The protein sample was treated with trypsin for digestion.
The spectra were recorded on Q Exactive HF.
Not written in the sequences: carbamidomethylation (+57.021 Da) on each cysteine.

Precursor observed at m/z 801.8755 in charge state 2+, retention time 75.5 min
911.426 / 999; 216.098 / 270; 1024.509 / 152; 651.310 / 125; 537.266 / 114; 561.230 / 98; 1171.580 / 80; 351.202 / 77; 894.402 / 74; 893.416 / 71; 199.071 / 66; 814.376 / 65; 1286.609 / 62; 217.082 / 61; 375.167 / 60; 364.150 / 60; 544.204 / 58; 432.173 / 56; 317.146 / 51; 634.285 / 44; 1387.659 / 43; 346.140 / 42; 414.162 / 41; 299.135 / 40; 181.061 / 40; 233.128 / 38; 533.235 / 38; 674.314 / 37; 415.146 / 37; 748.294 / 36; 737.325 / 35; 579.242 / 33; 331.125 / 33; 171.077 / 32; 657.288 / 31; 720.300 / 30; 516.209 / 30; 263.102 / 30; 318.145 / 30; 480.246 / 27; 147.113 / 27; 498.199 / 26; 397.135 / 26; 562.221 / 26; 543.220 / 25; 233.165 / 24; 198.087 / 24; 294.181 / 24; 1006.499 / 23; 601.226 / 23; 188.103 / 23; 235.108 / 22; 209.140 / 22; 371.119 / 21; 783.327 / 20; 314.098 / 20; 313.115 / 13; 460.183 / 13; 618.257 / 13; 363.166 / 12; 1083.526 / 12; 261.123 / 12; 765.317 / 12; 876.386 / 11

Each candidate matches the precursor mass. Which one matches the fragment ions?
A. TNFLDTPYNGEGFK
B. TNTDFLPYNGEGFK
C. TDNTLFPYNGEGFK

Answer B: TNTDFLPYNGEGFK. For the b and y ions, the match counts are 11 for A, 16 for B and 12 for C.

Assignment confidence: firm, 99%
Explained peaks: y1 = 147.113 | a2 = 188.103 | b2-H2O = 198.087 | b2-NH3 = 199.071 | b2 = 216.098 | int. TD = 217.082 | int. PY-CO = 233.128 | int. DF-CO = 235.108 | int. PY = 261.123 | int. DF = 263.102 | y2 = 294.181 | b3-H2O = 299.135 | int. NTD-H2O = 313.115 | b3 = 317.146 | int. NTD = 331.125 | int. TDF-H2O = 346.140 | y3 = 351.202 | int. TDF = 364.150 | int. PYN = 375.167 | b4-H2O = 414.162 | b4-NH3 = 415.146 | b4 = 432.173 | y4 = 480.246 | y5 = 537.266 | b5-H2O = 561.230 | b5 = 579.242 | int. PYNGEG = 618.257 | y6-NH3 = 634.285 | y6 = 651.310 | b6-H2O = 674.314 | y7 = 814.376 | y8-H2O = 893.416 | y8-NH3 = 894.402 | y8 = 911.426 | y9-H2O = 1006.499 | y9 = 1024.509 | y10 = 1171.580 | y11 = 1286.609 | y12 = 1387.659